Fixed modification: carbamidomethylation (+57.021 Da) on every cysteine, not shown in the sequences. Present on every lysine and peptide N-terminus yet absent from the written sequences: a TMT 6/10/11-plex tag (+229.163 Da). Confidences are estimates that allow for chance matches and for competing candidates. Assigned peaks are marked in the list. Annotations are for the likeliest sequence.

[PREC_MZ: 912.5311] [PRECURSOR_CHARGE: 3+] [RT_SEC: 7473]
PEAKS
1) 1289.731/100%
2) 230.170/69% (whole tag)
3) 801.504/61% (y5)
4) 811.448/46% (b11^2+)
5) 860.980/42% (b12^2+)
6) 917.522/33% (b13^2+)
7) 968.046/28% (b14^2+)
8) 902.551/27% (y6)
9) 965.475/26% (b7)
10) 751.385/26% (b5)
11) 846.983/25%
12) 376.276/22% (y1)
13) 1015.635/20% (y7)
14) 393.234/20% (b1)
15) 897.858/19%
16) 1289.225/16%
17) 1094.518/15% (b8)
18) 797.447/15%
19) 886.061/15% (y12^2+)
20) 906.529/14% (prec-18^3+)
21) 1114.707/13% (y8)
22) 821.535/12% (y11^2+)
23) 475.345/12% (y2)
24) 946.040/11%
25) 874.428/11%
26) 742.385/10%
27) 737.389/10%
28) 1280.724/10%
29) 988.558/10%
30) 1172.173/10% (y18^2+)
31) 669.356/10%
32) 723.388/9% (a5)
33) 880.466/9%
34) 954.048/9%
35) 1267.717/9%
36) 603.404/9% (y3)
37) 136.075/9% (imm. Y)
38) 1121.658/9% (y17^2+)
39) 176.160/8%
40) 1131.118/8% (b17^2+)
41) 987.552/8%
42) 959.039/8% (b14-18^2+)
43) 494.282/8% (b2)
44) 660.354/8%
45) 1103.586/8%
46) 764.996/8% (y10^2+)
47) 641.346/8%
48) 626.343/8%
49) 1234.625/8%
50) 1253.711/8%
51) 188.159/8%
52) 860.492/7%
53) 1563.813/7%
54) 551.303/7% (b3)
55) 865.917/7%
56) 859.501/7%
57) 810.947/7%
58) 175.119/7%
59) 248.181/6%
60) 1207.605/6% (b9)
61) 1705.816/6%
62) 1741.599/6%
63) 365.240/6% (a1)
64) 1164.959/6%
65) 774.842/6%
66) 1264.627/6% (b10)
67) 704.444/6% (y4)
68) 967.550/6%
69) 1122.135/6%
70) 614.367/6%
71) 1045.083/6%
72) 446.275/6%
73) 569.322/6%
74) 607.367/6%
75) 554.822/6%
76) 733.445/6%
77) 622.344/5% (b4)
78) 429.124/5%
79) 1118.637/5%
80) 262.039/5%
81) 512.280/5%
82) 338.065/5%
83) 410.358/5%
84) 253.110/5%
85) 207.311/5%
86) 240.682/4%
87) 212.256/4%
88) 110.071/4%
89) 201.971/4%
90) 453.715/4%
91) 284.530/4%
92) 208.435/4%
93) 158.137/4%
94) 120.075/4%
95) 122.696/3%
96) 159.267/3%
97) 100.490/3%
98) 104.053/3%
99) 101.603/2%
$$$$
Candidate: YTGAEVDELGKVLTPTQVK (near certain)
Chemical formula: C115[13C]12H210N25[15N]3O37 | Calculated monoisotopic mass: 2734.5725 Da | Precursor mass error: -0.4 ppm | Bond coverage: 17 of 18 | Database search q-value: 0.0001 | Protein's organism: Felis catus | Neutral mass: 2734.571 Da

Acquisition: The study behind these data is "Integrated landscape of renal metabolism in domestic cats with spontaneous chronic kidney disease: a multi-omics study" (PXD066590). The sample under study is from Felis catus. Conditions of this sample: material: kidney medulla. Proteolytic enzyme: trypsin. The measurements were made on Orbitrap Fusion Lumos.